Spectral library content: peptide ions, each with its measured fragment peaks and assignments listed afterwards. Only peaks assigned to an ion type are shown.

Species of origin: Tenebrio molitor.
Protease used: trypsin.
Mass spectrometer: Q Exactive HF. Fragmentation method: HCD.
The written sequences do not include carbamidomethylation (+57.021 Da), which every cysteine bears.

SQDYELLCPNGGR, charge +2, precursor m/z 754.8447
136.076	48	imm Y
158.093	7	y1-NH3
175.119	34	y1
199.072	13	b2-NH3
216.098	59	b2
244.093	8	internal QD
251.102	14	internal DY-CO
265.119	9	internal YE-CO
279.098	13	internal DY
289.161	8	y3
293.114	15	internal YE
314.098	18	b3-NH3
331.124	64	b3
408.141	19	internal DYE
483.231	14	y5-NH3
500.257	87	y5
605.225	8	b5-H2O
623.225	9	b5
643.266	9	y6-NH3
660.288	100	y6
773.373	79	y7
886.457	73	y8
1015.497	59	y9
1178.563	35	y10
1293.588	49	y11
Assignment confidence: 99%

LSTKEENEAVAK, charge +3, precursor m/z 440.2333
129.103	100	y1-H2O
130.087	17	y1-NH3
147.113	29	y1
173.130	13	a2
200.140	3	y2-H2O
201.124	7	b2
218.150	26	y2
317.219	6	y3
388.257	8	y4
445.209	3	y8²⁺
509.269	12	y9²⁺
559.799	8	y10²⁺
594.794	7	y11-NH3²⁺
603.306	14	y11²⁺
631.336	7	y6
760.382	10	y7
871.405	7	y8-H2O
889.422	21	y8
1017.526	6	y9
Assignment confidence: 99%

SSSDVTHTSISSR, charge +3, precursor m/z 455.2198
110.072	100	imm H
147.077	72	a2
157.061	20	b2-H2O
175.072	45	b2
175.120	73	y1
349.184	23	y3
394.206	39	y7²⁺
444.730	31	y8²⁺
549.298	42	y5
595.292	37	y11²⁺
650.353	64	y6
787.403	26	y7
888.451	27	y8
Assignment confidence: 99%

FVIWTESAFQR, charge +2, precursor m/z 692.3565
120.081	84	imm F
159.091	31	imm W
175.119	49	y1
219.149	83	a2
247.144	88	b2
360.228	10	b3
521.284	11	y4
608.316	33	y5
737.359	38	y6
838.404	99	y7
1024.486	100	y8
1137.572	49	y9
Assignment confidence: 99%

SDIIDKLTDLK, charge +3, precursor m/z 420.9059
129.102	100	y1-H2O
130.086	28	y1-NH3
147.113	46	y1
175.071	22	a2
203.066	14	b2
260.197	44	y2
357.213	6	y3-H2O
375.221	6	y3
393.224	7	b7²⁺
458.262	10	y4-H2O
473.283	9	y8²⁺
476.272	13	y4
571.344	10	y5-H2O
589.352	10	y5
717.452	9	y6
Assignment confidence: 99%